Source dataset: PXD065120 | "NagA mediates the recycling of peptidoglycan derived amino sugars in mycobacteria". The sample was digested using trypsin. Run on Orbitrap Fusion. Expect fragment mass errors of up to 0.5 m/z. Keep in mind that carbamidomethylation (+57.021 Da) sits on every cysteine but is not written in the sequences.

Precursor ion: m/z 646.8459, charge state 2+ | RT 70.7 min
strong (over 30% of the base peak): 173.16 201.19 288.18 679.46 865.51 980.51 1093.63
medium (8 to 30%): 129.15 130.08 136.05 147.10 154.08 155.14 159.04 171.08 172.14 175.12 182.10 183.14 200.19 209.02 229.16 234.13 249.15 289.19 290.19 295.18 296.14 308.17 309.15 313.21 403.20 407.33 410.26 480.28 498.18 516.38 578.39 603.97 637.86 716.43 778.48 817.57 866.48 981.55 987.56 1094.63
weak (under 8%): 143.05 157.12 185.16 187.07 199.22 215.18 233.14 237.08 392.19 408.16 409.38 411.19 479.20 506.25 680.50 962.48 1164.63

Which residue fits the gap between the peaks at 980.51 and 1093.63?
The gap is 113.12, which matches leucine or isoleucine (L/I), residue mass 113.08.

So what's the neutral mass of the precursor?
Multiplying (m/z − 1.00728) by 2 gives a neutral mass of 1291.677 Da.

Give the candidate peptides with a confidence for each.
QALDSVYIDIR
Estimated probability: 0.99
Other candidates: none

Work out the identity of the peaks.
y1 (175.12), y2 (288.18), y3 (403.20), y4 (516.38), y5 (679.46), y6 (778.48), y7 (865.51), y8 (980.51), y9 (1093.63), y10 (1164.63), b2 (200.19), b3 (313.21), y1-H2O (157.12), y8-H2O (962.48), b2-H2O (182.10), b2-NH3 (183.14), b3-H2O (295.18), b3-NH3 (296.14), b4-H2O (410.26), b5-NH3 (498.18), b9-H2O (987.56), a2 (172.14), precursor-H2O²⁺ (637.86), immonium Y (136.05), y5 M+1 (680.50), y7 M+1 (866.48), y8 M+1 (981.55), y9 M+1 (1094.63)